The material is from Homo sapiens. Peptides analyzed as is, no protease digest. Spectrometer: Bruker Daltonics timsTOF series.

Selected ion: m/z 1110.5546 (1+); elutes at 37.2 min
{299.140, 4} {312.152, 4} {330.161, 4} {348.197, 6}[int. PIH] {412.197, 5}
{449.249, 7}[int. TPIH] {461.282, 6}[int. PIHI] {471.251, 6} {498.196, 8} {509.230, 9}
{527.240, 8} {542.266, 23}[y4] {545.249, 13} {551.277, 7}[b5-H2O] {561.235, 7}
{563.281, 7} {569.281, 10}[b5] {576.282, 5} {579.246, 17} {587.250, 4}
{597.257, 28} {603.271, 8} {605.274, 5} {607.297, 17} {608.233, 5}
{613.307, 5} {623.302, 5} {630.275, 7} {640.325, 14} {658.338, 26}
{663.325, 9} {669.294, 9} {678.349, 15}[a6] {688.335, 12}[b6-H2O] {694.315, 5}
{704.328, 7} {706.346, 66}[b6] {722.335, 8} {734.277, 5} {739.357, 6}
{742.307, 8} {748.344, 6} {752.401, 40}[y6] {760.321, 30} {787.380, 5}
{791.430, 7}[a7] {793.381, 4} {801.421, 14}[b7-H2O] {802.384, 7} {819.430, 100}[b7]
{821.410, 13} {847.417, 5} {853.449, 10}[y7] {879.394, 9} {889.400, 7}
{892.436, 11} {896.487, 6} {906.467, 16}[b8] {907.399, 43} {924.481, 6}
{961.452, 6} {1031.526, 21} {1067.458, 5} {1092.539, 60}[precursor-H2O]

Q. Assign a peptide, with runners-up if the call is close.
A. EQTPIHISW 0.99
Apparently also in the isolation window: THDGSVYFW, charge 1, m/z 1111.49; its peaks: 498.196 = b5 | 597.257 = b6 | 760.321 = b7 | 907.399 = b8